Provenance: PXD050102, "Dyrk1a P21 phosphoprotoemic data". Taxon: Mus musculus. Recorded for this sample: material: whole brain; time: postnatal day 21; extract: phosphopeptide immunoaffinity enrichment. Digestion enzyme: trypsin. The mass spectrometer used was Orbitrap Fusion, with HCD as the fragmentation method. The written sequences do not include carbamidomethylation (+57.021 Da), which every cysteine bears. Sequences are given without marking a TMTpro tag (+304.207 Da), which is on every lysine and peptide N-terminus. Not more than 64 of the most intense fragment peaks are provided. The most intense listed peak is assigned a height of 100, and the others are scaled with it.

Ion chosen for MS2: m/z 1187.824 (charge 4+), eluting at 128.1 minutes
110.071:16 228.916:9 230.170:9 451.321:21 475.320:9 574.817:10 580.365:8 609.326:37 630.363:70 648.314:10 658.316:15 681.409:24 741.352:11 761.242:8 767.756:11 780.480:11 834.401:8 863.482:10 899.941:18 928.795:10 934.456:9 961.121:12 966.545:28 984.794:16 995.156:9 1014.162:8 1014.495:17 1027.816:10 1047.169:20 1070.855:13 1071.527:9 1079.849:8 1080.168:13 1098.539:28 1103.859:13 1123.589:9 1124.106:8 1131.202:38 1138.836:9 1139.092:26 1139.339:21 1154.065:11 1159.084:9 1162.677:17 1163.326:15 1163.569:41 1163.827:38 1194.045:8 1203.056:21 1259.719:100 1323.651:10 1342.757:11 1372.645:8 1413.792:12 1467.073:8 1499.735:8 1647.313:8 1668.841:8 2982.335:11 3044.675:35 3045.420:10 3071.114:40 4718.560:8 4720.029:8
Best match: AVTSAEERS[Phospho]PSWISASMTEPLEHAEGVAT[Phospho]PPVGEVTEK (98%)
Elemental formula: C187[13C]14H323N47[15N]4O74P2S
Backbone bonds with an ion: 18 of 37
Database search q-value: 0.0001
Protein: A-kinase anchor protein 12 (Akap12, Q9WTQ5)
Protein positions: 882-919
Order taken from the database: A1-V2, T3-E6, E7-R8, P10-I13, S14-E19, P20-E22, G26-V27, A28-T29, P31-V32, G33-E34
Matched peaks: 451.321 -> y(1), 580.365 -> y(2), 681.409 -> y(3), 780.480 -> y(4), 966.545 -> y(6), 1162.677 -> y(8), 1259.719 -> y(9), 630.363 -> y(9)^2, 475.320 -> b(2), 863.482 -> b(6), 574.817 -> b(8)^2, 658.316 -> b(9)^2, 899.941 -> b(13)^2, 1203.056 -> b(19)^2, 1372.645 -> b(22)^2, 961.121 -> b(23)^3, 984.794 -> b(24)^3, 1027.816 -> b(25)^3, 1079.849 -> b(27)^3, 1342.757 -> y(10)-H3PO4, 1413.792 -> y(11)-H3PO4, 609.326 -> b(9)-H3PO4^2, 741.352 -> b(11)-H2O^2, 834.401 -> b(12)-H2O^2, 1154.065 -> b(19)-H3PO4^2, 1194.045 -> b(19)-H2O^2, 1323.651 -> b(22)-H3PO4^2, 1163.326 -> p-H3PO4^4, 110.071 -> H immonium, 1163.569 -> p-H3PO4^4 iso1, 1163.827 -> p-H3PO4^4 iso2